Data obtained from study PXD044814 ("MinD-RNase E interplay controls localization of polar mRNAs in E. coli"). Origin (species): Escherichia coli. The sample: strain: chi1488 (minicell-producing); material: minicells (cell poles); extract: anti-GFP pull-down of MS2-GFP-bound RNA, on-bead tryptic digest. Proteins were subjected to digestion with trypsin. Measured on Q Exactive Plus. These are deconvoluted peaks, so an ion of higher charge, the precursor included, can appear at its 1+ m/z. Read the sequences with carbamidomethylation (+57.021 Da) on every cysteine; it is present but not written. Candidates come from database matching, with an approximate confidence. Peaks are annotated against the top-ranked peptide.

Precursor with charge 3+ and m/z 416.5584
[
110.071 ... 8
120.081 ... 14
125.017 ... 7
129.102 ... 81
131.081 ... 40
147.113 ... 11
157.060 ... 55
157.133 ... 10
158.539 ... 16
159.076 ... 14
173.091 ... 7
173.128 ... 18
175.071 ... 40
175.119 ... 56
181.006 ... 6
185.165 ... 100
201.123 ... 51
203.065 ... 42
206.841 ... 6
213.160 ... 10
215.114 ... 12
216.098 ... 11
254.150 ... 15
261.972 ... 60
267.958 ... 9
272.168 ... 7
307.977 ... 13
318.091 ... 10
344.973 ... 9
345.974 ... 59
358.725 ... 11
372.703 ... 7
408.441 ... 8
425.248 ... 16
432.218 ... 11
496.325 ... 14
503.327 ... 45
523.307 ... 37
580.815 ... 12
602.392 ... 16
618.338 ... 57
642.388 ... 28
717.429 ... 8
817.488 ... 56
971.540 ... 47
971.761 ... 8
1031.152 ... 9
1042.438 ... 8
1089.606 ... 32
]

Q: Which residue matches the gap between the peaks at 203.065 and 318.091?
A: The gap is 115.026, which matches aspartate (D), residue mass 115.027.

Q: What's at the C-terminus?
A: Arginine (R).

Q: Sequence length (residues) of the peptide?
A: It contains 11 residues.

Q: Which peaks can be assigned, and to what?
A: 175.119 y1, 817.488 y7, 503.327 y4, 203.065 b2, 175.071 a2, 523.307 y9²⁺, 602.392 y5, 580.815 y10²⁺, 358.725 y6²⁺, 318.091 b3

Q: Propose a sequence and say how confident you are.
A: SDDLTNVTVKR (prob. 99%)

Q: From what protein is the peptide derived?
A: Uncharacterized lipoprotein YedD (yedD, P31063), residues 84 to 94.

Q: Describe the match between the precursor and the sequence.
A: Calculated m/z: 416.5579; error: +1.3 ppm.

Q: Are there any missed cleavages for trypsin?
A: Missed sites: 1, after K10.